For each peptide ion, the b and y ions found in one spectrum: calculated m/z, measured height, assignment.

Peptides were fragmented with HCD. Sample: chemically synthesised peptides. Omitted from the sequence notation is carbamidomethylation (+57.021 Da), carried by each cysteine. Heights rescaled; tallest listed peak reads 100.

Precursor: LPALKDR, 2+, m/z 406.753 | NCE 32
175.119 [17] [y1]
211.144 [5] [b2]
266.166 [2] [y4^2+]
282.181 [5] [b3]
290.146 [5] [y2]
301.685 [7] [y5^2+]
350.211 [100] [y6^2+]
418.241 [14] [y3]
531.325 [30] [y4]
602.362 [52] [y5]
699.415 [25] [y6]

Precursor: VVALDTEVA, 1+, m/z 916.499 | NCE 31
189.123 [7] [y2]
199.144 [51] [b2]
270.181 [100] [b3]
383.265 [17] [b4]
498.292 [18] [b5]
599.340 [16] [b6]
728.383 [28] [b7]
827.451 [6] [b8]

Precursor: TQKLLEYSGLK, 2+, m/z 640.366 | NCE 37
147.113 [32] [y1]
230.114 [75] [b2]
260.197 [11] [y2]
317.218 [26] [y3]
358.208 [9] [b3]
404.250 [41] [y4]
471.293 [30] [b4]
482.261 [2] [b8^2+]
525.813 [14] [y9^2+]
567.314 [56] [y5]
696.356 [48] [y6]
809.440 [94] [y7]
922.524 [100] [y8]
1050.619 [71] [y9]

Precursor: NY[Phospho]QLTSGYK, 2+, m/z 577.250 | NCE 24
147.113 [21] [y1]
310.176 [6] [y2]
358.080 [83] [b2]
367.198 [18] [y3]
454.230 [52] [y4]
486.138 [49] [b3]
520.228 [11] [y8^2+]
555.277 [82] [y5]
599.223 [22] [b4]
668.361 [65] [y6]
700.270 [3] [b5]
796.420 [100] [y7]
1007.387 [7] [b8]
1039.450 [38] [y8]

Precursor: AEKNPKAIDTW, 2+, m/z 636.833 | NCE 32
201.087 [18] [b2]
205.097 [100] [y1]
306.145 [61] [y2]
329.182 [12] [b3]
421.172 [7] [y3]
443.225 [57] [b4]
484.264 [9] [b9^2+]
536.793 [16] [y9^2+]
668.373 [8] [b6]
733.388 [10] [y6]
739.410 [19] [b7]
830.441 [73] [y7]
852.494 [28] [b8]
944.484 [29] [y8]
967.521 [39] [b9]
1068.568 [29] [b10]
1072.579 [16] [y9]

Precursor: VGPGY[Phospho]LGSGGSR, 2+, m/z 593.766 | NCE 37
157.097 [3] [b2]
175.119 [6] [y1]
262.151 [2] [y2]
311.171 [2] [b4]
319.172 [3] [y3]
376.194 [9] [y4]
463.226 [14] [y5]
467.195 [1] [y9^2+]
515.721 [100] [y10^2+]
520.247 [69] [y6]
544.232 [14] [y11^2+]
554.201 [3] [b5]
633.331 [59] [y7]
876.361 [22] [y8]
933.383 [68] [y9]
1030.435 [9] [y10]
1087.457 [7] [y11]

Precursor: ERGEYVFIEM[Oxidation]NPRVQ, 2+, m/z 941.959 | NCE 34
147.076 [22] [y1]
246.145 [22] [y2]
286.151 [56] [b2]
343.172 [11] [b3]
472.215 [67] [b4]
499.299 [100] [y4]
613.342 [44] [y5]
635.278 [22] [b5]
706.356 [33] [y11^2+]
734.347 [33] [b6]
760.377 [33] [y6]
819.391 [33] [b13^2+]
868.925 [11] [b14^2+]
877.438 [33] [y14^2+]
881.415 [56] [b7]
889.420 [22] [y7]
994.499 [44] [b8]
1002.504 [11] [y8]
1123.542 [78] [b9]
1149.572 [22] [y9]
1384.620 [22] [b11]